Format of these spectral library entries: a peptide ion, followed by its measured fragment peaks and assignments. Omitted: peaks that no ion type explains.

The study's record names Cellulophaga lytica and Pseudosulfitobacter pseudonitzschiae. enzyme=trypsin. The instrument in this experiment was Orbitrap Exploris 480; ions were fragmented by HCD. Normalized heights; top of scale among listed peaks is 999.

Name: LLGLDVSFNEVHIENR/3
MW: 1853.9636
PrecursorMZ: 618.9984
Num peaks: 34
120.081 70 immonium F
143.118 144 int LG-CO
171.113 120 int LG
175.120 69 y1
187.108 130 int VS
199.181 999 a2
207.113 167 int SF-CO
215.102 62 int DV
227.176 339 b2
235.108 115 int SF
284.197 304 b3
286.140 378 int GLD
289.162 175 y2
334.678 58 y5++
385.209 71 int GLDV
399.224 79 int LGLD
418.205 260 y3
505.754 102 y8++
531.289 273 y4
579.289 154 y9++
622.805 421 y10++
668.348 606 y5
672.340 242 y11++
721.342 65 y12-NH3++
729.853 338 y12++
767.417 287 y6
786.397 73 y13++
806.396 95 y14-NH3++
814.906 453 y14++
871.448 62 y15++
896.459 167 y7
1010.502 342 y8
1157.570 245 y9
1244.604 470 y10
Match probability: 0.99

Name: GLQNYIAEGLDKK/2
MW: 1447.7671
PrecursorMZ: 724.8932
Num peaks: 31
101.071 488 immonium Q
102.055 69 immonium E
129.102 257 y1-H2O
136.076 121 immonium Y
143.118 467 a2
147.113 139 y1
171.113 232 b2
243.109 167 int QN
275.208 292 y2
299.172 191 b3
390.236 119 y3
396.185 71 b4-NH3
406.172 74 int QNY
413.214 123 b4
548.281 83 a5
559.251 149 b5-NH3
560.342 341 y5
576.279 231 b5
630.834 288 y11-H2O++
631.326 413 y11-NH3++
639.839 215 y11++
672.338 68 b6-NH3
689.381 318 y6
716.380 164 prec-NH3++
760.422 999 y7
873.506 924 y8
1036.569 483 y9
1133.581 130 y10-NH3
1150.612 792 y10
1261.644 156 y11-NH3
1278.668 140 y11
Match probability: 0.99

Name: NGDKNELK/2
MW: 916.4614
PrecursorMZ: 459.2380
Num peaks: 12
129.102 999 y1-H2O
130.087 217 y1-NH3
147.113 978 y1
242.186 111 y2-H2O
260.197 463 y2
402.217 344 y7++
450.237 321 prec-H2O++
450.721 363 prec-NH3++
503.288 128 y4
631.380 118 y5
658.287 189 b6
771.362 138 b7
Match probability: 0.99

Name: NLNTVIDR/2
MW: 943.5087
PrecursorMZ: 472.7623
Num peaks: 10
175.119 270 y1
200.139 739 a2
228.135 202 b2
290.146 59 y2
403.230 197 y3
502.299 169 y4
603.347 324 y5
699.379 116 y6-H2O
700.364 182 y6-NH3
717.390 999 y6
Match probability: 0.99